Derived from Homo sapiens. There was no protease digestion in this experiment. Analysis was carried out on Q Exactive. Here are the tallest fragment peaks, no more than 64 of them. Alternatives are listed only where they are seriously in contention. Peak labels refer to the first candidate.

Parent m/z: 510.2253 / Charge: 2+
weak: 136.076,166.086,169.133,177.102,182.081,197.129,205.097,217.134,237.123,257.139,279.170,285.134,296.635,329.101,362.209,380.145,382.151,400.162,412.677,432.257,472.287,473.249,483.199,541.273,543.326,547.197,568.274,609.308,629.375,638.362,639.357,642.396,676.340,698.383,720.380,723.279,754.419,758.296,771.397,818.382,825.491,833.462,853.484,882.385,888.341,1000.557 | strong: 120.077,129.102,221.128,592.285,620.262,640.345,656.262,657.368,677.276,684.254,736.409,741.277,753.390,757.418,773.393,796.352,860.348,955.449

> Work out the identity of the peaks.
741.277 b6, 684.254 b5, 656.262 a5, 677.276 b6-CH4SO, 860.348 a7, 620.262 b5-CH4SO, 888.341 b7, 257.139 a2, 547.197 b4, 818.382 y7-CH4SO, 400.162 b3, 285.134 b2, 882.385 y7, 483.199 b4-CH4SO, 382.151 b3-H2O, 279.170 y2, 473.249 y4

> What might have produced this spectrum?
- HFDM(ox)HGFL, probability 0.99
Probably co-isolated: QATRTVPVF (2+), giving 166.086 y1, 362.209 y3, 657.368 b6, 754.419 b7, 853.484 b8